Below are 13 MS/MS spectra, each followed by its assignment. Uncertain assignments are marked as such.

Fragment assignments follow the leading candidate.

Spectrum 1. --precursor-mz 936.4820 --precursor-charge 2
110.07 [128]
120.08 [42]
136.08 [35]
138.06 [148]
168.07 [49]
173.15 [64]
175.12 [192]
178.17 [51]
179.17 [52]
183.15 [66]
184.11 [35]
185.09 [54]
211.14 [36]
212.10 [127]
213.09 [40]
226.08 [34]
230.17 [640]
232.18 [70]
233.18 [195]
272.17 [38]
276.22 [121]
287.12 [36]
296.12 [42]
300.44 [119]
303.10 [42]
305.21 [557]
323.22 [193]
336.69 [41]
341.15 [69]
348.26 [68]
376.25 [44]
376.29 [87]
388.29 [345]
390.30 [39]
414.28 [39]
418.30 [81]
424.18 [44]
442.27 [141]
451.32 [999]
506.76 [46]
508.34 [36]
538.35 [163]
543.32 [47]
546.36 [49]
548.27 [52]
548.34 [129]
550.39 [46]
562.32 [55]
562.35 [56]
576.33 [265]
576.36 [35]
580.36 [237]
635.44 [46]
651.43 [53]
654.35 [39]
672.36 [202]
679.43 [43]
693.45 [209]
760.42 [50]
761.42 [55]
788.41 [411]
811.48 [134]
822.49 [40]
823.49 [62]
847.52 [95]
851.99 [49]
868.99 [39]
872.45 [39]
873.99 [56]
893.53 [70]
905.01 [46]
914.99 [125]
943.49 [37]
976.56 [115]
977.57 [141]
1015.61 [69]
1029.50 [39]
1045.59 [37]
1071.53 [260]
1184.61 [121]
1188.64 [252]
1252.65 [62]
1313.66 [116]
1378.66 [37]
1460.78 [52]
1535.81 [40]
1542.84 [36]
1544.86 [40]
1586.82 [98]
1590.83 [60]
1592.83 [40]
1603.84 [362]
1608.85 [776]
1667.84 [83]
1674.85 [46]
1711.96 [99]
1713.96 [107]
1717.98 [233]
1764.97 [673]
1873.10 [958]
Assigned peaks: none made
Suggested sequence: no confident match

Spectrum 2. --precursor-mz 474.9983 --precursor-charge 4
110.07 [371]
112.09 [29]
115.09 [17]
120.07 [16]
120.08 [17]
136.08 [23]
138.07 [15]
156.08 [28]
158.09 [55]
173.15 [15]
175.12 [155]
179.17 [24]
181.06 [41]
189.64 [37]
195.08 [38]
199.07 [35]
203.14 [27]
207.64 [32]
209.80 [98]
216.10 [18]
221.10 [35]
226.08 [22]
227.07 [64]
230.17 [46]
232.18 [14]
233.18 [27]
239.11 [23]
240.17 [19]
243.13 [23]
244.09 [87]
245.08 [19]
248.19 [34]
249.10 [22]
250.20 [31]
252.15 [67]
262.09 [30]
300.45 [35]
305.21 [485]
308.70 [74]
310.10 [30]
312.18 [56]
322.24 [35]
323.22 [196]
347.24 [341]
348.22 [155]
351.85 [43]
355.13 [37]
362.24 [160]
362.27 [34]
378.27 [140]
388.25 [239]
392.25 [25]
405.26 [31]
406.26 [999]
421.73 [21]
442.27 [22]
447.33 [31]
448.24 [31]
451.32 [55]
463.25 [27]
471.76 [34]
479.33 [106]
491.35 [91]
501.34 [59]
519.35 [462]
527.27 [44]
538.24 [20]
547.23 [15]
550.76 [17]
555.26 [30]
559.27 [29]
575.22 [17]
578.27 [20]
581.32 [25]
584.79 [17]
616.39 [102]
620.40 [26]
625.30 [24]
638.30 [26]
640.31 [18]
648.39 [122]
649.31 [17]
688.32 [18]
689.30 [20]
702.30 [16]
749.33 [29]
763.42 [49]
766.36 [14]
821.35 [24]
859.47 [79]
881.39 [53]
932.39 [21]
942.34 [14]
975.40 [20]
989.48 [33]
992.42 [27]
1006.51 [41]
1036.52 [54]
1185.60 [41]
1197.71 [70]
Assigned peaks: none made
Suggested sequence: no peptide assigned

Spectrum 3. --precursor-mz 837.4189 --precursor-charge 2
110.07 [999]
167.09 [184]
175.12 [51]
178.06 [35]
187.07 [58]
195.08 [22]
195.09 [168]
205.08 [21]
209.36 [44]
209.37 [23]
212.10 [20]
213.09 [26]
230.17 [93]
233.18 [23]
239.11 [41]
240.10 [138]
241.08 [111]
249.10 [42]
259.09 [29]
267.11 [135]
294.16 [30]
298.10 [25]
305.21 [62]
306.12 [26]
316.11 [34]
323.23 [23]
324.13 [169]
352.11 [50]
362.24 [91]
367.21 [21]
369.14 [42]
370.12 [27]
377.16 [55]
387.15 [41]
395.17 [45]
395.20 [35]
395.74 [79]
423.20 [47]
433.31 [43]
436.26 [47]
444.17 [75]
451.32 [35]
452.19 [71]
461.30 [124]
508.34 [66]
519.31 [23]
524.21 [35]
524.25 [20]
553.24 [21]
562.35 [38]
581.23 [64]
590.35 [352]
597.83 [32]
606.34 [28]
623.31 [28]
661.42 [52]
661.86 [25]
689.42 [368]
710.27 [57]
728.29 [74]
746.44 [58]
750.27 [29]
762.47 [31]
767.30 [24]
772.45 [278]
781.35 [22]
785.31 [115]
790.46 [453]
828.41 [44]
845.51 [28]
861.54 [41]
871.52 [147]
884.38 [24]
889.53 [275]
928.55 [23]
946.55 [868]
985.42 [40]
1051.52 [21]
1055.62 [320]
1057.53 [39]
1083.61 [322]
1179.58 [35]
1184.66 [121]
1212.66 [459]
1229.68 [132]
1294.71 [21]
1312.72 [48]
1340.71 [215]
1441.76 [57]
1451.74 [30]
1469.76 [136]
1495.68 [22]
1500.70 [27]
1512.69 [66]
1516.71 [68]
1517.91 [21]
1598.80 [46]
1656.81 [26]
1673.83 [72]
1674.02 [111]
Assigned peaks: none made
Suggested sequence: not identified

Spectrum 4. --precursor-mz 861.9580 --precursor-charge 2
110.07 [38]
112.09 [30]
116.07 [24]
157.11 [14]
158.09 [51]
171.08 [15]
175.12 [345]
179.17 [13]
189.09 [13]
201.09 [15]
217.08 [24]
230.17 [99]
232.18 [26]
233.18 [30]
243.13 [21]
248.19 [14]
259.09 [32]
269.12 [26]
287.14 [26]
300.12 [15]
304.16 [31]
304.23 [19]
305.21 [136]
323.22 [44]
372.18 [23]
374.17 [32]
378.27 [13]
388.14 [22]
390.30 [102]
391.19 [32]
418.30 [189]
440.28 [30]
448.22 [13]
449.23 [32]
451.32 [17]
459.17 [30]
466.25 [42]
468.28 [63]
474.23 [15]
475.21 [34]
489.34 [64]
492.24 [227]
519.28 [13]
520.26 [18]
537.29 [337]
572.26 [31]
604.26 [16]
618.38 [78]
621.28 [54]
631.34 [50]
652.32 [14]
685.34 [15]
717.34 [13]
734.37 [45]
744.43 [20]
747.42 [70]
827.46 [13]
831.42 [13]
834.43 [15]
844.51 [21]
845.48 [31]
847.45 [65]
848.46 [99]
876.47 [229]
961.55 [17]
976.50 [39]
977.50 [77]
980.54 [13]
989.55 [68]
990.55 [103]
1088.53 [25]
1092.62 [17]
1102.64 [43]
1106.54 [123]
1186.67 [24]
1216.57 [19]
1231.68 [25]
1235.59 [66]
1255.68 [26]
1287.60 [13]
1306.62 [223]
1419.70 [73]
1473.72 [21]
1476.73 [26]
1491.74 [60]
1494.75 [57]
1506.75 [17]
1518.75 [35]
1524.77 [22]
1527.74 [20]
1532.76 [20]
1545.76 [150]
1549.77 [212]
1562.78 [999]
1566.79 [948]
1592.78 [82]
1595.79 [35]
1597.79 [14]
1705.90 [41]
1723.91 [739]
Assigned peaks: none made
Suggested sequence: unassigned

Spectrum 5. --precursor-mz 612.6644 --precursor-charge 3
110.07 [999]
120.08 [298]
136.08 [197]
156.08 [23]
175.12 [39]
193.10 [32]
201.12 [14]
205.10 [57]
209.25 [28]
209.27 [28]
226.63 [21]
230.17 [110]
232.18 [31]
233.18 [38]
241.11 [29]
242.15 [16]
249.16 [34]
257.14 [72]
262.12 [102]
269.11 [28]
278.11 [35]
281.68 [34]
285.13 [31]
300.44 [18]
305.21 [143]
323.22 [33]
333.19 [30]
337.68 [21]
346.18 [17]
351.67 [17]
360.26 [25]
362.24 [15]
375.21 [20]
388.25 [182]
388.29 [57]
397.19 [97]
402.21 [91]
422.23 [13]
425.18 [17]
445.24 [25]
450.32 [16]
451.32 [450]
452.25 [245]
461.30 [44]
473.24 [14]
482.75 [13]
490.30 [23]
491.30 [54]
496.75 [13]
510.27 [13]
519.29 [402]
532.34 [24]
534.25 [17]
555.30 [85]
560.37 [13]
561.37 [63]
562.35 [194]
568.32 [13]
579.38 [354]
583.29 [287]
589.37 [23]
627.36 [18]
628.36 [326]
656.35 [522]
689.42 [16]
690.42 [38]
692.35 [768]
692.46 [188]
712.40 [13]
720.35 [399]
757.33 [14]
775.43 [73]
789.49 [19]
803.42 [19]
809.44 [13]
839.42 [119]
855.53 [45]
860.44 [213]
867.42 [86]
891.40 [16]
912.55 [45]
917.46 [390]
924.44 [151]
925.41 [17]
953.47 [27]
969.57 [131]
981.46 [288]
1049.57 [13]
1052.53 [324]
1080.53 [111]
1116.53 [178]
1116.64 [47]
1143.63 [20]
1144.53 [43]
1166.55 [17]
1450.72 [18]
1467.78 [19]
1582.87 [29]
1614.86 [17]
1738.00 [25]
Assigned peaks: y1 175.12 | y9 1116.64 | y10^2 627.36 | b1 452.25 | b2 583.29 | b3 720.35 | y5-18 568.32 | b2-64 519.29 | b3-64 656.35 | b3-18^2 351.67 | a2 555.30 | a3 692.35 | immonium H 110.07 | immonium F 120.08 | whole tag 305.21
Suggested sequence: [TMTpro]-M[Oxidation]MHARFRNPLSR
Confidence in the match: 90%
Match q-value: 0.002; Stretches of unproven order: A4-S11

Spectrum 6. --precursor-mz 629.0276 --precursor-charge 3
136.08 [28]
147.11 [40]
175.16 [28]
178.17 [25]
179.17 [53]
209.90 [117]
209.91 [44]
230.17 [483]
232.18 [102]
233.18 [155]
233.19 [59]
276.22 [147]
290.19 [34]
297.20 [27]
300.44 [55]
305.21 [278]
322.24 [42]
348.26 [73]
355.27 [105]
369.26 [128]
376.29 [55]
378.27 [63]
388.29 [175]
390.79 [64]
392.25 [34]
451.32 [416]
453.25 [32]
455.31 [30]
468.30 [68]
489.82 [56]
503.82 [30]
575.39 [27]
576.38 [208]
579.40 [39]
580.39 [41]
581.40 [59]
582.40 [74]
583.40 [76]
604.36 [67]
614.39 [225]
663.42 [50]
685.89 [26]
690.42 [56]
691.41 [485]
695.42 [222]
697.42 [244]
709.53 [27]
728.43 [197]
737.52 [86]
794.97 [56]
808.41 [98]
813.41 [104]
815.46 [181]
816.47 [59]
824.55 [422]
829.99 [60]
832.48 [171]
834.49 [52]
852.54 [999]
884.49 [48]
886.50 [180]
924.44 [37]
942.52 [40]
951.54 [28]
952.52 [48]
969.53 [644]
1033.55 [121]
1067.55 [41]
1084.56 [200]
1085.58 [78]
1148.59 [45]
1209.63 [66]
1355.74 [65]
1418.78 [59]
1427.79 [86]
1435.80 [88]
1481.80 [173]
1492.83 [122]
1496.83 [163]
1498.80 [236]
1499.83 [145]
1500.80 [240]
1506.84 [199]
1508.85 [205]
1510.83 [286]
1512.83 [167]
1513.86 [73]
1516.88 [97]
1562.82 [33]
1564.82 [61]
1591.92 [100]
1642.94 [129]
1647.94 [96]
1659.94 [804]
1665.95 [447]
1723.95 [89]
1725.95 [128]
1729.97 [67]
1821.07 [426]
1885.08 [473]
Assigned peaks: y1 451.32 | y2 614.39 | y3 728.43 | y4 815.46 | y5 886.50 | y6 1033.55 | b1 737.52 | b1^2 369.26 | b2 852.54 | y6-64 969.53 | y7-64 1084.56 | a1 709.53 | a2 824.55 | precursor 1885.08 | immonium Y 136.08 | whole tag 305.21
Suggested sequence: [TMTpro]-K[TMTpro]DM[Oxidation]ASNYK[TMTpro]
Confidence in the match: 99%
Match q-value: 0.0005; Stretches of unproven order: none

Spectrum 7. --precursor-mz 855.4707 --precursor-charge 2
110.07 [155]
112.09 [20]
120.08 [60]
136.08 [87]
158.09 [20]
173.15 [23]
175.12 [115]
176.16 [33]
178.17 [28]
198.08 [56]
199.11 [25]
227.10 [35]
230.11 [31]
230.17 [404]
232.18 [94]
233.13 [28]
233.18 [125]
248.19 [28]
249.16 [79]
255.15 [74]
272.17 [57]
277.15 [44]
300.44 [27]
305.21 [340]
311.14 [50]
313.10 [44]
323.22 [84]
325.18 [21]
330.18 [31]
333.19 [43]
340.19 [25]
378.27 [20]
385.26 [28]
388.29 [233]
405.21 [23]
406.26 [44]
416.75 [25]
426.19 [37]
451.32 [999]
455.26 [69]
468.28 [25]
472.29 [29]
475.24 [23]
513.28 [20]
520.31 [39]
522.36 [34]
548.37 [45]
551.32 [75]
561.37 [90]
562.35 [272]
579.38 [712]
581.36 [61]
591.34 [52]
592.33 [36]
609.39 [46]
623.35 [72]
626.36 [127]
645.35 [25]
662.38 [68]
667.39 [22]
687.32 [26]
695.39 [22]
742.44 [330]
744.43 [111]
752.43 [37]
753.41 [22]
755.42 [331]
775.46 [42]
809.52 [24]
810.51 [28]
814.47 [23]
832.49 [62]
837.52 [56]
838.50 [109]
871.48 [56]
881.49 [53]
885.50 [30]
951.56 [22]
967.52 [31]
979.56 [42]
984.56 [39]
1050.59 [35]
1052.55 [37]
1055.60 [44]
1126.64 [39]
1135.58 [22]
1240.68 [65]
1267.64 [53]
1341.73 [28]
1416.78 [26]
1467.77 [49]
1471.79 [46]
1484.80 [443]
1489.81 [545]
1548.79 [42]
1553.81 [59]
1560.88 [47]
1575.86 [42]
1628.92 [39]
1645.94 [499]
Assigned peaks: y1 175.12 | y2 272.17 | y3 385.26 | b1 406.26 | b2 520.31 | b3 591.34 | b4 662.38 | b5 775.46 | b6 832.49 | b7 979.56 | b8 1050.59 | y1-17 158.09 | y2-17 255.15 | y6-64 667.39 | y8-64 871.48 | y9-64 984.56 | y10-64 1055.60 | y11-64 1126.64 | y12-64 1240.68 | b4-17 645.35 | a1 378.27 | a7 951.56 | immonium R-17 112.09 | immonium F 120.08 | whole tag 305.21
Suggested sequence: [TMTpro]-TNAALGFAQM[Oxidation]LPR
Confidence in the match: 90%
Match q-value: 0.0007; Stretches of unproven order: Q9-M10

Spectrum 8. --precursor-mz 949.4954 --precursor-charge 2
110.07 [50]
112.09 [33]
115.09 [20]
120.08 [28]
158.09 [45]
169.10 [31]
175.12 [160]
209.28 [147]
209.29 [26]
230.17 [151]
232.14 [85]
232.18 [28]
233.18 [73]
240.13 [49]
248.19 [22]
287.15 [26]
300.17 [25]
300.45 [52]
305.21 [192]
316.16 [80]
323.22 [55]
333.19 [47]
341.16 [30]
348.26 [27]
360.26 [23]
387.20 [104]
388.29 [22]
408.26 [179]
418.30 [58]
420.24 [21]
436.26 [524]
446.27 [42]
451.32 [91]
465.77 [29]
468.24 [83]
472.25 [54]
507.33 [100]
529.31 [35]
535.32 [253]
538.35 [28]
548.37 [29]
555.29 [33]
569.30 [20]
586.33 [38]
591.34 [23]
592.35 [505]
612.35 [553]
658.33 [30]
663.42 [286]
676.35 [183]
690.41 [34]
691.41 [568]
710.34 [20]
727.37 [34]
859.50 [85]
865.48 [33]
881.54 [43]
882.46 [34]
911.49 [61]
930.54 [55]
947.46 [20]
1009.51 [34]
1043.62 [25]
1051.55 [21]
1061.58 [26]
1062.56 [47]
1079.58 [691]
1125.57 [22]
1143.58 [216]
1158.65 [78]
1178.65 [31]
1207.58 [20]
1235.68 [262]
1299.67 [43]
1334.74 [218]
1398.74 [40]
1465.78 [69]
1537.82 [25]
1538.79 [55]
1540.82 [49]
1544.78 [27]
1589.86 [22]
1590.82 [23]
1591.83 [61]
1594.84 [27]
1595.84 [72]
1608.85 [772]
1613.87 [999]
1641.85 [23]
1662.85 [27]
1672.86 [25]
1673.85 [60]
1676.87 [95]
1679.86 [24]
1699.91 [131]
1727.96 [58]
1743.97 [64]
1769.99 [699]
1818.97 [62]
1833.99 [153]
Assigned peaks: y1 175.12 | y2 232.14 | y3 333.19 | y4 446.27 | y11 1207.58 | b1 436.26 | b2 535.32 | b3 592.35 | b4 691.41 | b6 859.50 | b7 930.54 | b8 1043.62 | b9 1158.65 | y1-17 158.09 | y3-17 316.16 | y5-64 529.31 | y6-64 676.35 | y11-64 1143.58 | y13-64 1299.67 | y14-64 1398.74 | a1 408.26 | a2 507.33 | a4 663.42 | internal PAA 240.13 | internal PAALD 468.24 | immonium R-17 112.09 | whole tag 305.21
Suggested sequence: [TMTpro]-MVGVPAALDM[Oxidation]M[Oxidation]LTGR
Confidence in the match: 99%
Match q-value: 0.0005; Stretches of unproven order: P5-A6

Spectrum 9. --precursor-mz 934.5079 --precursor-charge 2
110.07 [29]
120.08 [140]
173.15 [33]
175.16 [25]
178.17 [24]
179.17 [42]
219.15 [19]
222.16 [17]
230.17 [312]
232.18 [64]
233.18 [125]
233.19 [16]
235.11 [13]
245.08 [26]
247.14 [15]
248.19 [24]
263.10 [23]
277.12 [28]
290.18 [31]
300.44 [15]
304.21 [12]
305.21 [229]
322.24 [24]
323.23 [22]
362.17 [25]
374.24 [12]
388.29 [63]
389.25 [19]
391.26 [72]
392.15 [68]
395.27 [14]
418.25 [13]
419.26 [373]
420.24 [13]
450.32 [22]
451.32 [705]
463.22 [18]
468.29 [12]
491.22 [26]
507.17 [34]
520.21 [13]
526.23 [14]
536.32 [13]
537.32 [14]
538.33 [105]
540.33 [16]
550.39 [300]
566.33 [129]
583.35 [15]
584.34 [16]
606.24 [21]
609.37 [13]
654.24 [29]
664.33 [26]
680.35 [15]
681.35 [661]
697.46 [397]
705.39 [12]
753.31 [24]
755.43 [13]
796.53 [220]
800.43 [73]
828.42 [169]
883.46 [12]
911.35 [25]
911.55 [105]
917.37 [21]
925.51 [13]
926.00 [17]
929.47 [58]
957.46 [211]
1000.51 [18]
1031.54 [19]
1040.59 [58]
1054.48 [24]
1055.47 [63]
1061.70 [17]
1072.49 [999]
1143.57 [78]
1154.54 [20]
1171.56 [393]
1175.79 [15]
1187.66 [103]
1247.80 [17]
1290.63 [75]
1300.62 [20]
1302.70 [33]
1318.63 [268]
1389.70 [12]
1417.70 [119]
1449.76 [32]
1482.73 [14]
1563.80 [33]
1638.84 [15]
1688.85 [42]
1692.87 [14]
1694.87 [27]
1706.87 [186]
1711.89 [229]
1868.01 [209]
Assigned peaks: y1 451.32 | y2 550.39 | y3 697.46 | y4 796.53 | y5 911.55 | y6 1040.59 | y7 1187.66 | y8 1302.70 | y9 1449.76 | b1 419.26 | b2 566.33 | b3 681.35 | b4 828.42 | b5 957.46 | b6 1072.49 | b7 1171.56 | b8 1318.63 | b9 1417.70 | b3-17 664.33 | b6-18 1054.48 | b6-17 1055.47 | b7-17 1154.54 | b8-18 1300.62 | a1 391.26 | a2 538.33 | a4 800.43 | a5 929.47 | a7 1143.57 | a8 1290.63 | a9 1389.70 | precursor-18^2 925.51 | precursor-17^2 926.00 | precursor 1868.01 | internal VF-28 219.15 | internal FD-28 235.11 | internal ED 245.08 | internal VF 247.14 | internal FD 263.10 | internal FE 277.12 | internal DVF 362.17 | internal DFE 392.15 | internal FEDV 491.22 | internal DFED 507.17 | immonium F 120.08 | whole tag 305.21
Suggested sequence: [TMTpro]-NFDFEDVFVK[TMTpro]
Confidence in the match: 99%
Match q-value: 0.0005; Stretches of unproven order: none

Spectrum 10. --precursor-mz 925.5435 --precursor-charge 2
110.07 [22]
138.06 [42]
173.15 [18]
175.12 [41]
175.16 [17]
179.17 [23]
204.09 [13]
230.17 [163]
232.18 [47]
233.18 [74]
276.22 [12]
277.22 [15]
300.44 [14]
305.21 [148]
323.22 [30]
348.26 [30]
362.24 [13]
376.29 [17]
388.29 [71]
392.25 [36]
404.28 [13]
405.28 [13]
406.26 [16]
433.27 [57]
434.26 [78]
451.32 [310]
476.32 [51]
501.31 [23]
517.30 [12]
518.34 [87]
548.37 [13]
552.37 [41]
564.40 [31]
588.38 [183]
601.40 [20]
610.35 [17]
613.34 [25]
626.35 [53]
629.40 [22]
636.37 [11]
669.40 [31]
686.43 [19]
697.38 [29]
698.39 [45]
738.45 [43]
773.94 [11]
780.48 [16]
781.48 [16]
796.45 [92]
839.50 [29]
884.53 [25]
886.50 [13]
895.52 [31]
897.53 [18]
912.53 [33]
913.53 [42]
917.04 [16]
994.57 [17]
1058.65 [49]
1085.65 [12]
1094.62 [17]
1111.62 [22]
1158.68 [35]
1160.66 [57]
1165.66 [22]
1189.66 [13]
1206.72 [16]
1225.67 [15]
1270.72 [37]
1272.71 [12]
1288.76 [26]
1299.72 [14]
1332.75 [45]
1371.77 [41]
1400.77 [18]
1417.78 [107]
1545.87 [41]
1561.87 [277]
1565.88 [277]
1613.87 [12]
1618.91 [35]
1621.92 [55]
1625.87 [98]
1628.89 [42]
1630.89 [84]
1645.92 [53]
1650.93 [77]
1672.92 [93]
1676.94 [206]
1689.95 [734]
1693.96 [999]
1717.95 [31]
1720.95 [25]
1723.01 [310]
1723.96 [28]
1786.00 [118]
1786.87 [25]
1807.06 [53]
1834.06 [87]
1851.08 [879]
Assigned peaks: y1 451.32 | y2 552.37 | y3 738.45 | y4 839.50 | y9 1332.75 | b1 362.24 | b2 518.34 | b4 686.43 | b5^2 392.25 | b6 912.53 | b2-17 501.31 | b4-17 669.40 | b7-17 994.57 | a6 884.53 | precursor-17^2 917.04 | whole tag 305.21
Suggested sequence: [TMTpro]-GRPAPEVTWTK[TMTpro]
Confidence in the match: 90%
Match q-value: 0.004; Stretches of unproven order: P3-A4

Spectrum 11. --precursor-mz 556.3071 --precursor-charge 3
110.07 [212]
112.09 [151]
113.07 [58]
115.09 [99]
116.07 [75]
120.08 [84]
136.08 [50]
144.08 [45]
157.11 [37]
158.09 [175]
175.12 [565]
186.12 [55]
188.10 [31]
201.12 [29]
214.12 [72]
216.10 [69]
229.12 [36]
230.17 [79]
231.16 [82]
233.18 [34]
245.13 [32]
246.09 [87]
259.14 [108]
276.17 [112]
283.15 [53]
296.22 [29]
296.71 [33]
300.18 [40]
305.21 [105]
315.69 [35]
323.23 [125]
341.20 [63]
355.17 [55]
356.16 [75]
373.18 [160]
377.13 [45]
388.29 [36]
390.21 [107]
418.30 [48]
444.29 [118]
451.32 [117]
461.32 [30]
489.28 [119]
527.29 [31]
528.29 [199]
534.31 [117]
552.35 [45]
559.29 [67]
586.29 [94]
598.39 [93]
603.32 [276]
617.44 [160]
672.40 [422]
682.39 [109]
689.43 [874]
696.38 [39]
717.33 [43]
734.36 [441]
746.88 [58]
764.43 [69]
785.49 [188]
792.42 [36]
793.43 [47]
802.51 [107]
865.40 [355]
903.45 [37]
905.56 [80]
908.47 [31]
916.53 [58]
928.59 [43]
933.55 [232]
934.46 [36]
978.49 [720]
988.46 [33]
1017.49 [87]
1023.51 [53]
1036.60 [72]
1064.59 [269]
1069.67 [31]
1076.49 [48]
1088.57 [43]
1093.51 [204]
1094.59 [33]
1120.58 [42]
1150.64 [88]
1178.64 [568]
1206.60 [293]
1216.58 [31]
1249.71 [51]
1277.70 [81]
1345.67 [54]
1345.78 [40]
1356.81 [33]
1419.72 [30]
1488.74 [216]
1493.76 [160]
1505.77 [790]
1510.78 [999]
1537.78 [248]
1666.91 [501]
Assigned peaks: y1 175.12 | y2 276.17 | y3 390.21 | y4 489.28 | y5 603.32 | y6 734.36 | y7 865.40 | y8 978.49 | y9 1093.51 | y10 1206.60 | b1 461.32 | b1^2 231.16 | b3 689.43 | b4 802.51 | b5 933.55 | b6 1064.59 | b7 1178.64 | b8 1277.70 | b9^2 696.38 | y1-18 157.11 | y1-17 158.09 | y2-17 259.14 | y3-17 373.18 | y5-17 586.29 | y6-17 717.33 | y9-17 1076.49 | b3-17 672.40 | b4-17 785.49 | b5-17 916.53 | a5 905.56 | a6 1036.60 | a7 1150.64 | a8 1249.71 | precursor 1666.91 | internal NV-28 186.12 | internal NT-28 188.10 | internal LD-28 201.12 | internal NV 214.12 | internal NT 216.10 | internal LD 229.12 | internal LM 245.13 | internal MN 246.09 | internal MMN 377.13 | immonium R-17 112.09 | whole tag 305.21
Suggested sequence: [TMTpro]-RLDLMMNVNTR
Confidence in the match: 99%
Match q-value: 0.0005; Stretches of unproven order: none

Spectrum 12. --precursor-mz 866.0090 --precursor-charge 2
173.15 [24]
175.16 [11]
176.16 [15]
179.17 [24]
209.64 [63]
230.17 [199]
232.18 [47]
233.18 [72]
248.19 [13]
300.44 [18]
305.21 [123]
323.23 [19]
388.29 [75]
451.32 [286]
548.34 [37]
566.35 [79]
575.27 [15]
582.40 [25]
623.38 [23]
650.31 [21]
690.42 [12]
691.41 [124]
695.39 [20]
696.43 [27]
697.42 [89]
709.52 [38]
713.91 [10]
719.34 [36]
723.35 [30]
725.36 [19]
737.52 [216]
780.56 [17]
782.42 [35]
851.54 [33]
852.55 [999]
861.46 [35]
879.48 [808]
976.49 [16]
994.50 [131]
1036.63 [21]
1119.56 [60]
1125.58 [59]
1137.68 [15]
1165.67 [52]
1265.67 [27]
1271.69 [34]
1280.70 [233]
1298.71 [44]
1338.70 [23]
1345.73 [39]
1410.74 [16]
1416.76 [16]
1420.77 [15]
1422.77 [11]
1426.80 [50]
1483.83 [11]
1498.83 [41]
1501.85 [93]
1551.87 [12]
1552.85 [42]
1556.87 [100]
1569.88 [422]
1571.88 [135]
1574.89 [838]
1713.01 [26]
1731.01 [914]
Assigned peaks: y1 451.32 | y2 566.35 | y3 695.39 | y4 782.42 | y5 879.48 | y6 994.50 | b1 737.52 | b2 852.55 | b4 1036.63 | b5 1165.67 | b6 1280.70 | y2-18 548.34 | y5-18 861.46 | y6-18 976.49 | a1 709.52 | a5 1137.68 | precursor 1731.01 | whole tag 305.21
Suggested sequence: [TMTpro]-K[TMTpro]DPSEDK[TMTpro]
Confidence in the match: 99%
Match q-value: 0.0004; Stretches of unproven order: none

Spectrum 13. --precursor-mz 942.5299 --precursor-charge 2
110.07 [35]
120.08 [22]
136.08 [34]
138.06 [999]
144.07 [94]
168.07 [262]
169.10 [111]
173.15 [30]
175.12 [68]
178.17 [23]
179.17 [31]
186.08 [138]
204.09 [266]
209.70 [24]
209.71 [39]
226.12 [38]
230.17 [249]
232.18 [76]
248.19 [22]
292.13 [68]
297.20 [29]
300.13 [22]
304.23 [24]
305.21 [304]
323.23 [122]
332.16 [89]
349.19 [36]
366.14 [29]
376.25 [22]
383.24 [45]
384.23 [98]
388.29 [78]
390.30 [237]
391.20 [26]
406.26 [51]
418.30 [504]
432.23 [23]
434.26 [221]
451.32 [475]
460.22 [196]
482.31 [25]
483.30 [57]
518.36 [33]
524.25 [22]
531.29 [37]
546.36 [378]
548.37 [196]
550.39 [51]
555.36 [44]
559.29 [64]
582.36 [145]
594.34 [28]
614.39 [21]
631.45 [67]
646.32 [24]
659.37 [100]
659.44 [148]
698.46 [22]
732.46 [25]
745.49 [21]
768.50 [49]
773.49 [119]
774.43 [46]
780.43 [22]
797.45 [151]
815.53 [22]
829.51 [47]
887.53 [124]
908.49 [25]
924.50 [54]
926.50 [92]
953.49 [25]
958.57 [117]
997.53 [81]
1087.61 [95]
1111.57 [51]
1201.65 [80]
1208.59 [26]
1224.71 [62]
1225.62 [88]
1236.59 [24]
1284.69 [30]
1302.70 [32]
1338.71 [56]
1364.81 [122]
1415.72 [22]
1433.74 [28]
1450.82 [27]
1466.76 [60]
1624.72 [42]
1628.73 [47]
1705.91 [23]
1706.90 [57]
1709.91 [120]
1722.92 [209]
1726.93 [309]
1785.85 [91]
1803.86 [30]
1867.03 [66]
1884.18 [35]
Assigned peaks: y1 451.32 | y2 582.36 | y4 797.45 | y5 926.50 | y6 997.53 | y7 1111.57 | y8 1225.62 | y9 1338.71 | y10 1466.76 | b1 418.30 | b2 546.36 | b3 659.44 | b4 773.49 | b5 887.53 | b6 958.57 | b7 1087.61 | b8 1201.65 | b9 1302.70 | b10 1433.74 | y4-17 780.43 | y5-18 908.49 | y8-17 1208.59 | b9-18 1284.69 | b10-18 1415.72 | a1 390.30 | a2 518.36 | a3 631.45 | a4 745.49 | internal NNA 300.13 | whole tag 305.21
Suggested sequence: [TMTpro]-IQINNAENTMK[TMTpro]
Confidence in the match: 99%
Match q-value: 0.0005; Stretches of unproven order: none

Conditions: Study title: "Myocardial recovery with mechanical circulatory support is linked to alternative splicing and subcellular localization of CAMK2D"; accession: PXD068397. Species: Homo sapiens. The digesting enzyme was trypsin. Acquisition instrument: Q Exactive HF-X. Where isotope peaks gave a fragment's charge, it was converted to its singly charged m/z.